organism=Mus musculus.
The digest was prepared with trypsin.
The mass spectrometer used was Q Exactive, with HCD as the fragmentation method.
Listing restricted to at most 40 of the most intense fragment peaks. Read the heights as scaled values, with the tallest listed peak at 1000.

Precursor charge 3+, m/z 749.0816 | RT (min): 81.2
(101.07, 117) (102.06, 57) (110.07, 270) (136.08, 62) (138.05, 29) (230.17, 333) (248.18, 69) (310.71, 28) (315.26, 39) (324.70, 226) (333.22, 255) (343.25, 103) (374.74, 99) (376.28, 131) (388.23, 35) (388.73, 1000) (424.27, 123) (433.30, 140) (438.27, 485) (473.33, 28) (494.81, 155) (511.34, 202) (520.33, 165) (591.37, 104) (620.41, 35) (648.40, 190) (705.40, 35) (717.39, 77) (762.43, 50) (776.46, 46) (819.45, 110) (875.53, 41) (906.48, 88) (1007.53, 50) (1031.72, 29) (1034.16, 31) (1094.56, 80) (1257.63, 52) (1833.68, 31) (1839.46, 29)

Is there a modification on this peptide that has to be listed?
Yes. Present: a TMT 6/10/11-plex tag on the N-terminus and a TMT 6/10/11-plex tag on K18.

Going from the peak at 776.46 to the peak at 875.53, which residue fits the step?
For a gap of 99.07, the match is valine (V), with residue mass 99.07.

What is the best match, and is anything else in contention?
[TMT6plex]-IPAHQVLYSTSGGNASGK[TMT6plex]
Match confidence: firm

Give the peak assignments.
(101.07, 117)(imm(Q)) (102.06, 57)(unknown) (110.07, 270)(imm(H)) (136.08, 62)(imm(Y)) (138.05, 29)(unknown) (230.17, 333)(whole tag) (248.18, 69)(unknown) (310.71, 28)(unknown) (315.26, 39)(a1) (324.70, 226)(b4^2) (333.22, 255)(unknown) (343.25, 103)(b1) (374.74, 99)(unknown) (376.28, 131)(y1) (388.23, 35)(unknown) (388.73, 1000)(b5^2) (424.27, 123)(unknown) (433.30, 140)(y2) (438.27, 485)(b6^2) (473.33, 28)(unknown) (494.81, 155)(b7^2) (511.34, 202)(b3) (520.33, 165)(y3) (591.37, 104)(y4) (620.41, 35)(a4) (648.40, 190)(b4) (705.40, 35)(y5) (717.39, 77)(unknown) (762.43, 50)(y6) (776.46, 46)(b5) (819.45, 110)(y7) (875.53, 41)(b6) (906.48, 88)(y8) (1007.53, 50)(y9) (1031.72, 29)(unknown) (1034.16, 31)(unknown) (1094.56, 80)(y10) (1257.63, 52)(y11) (1833.68, 31)(unknown) (1839.46, 29)(unknown)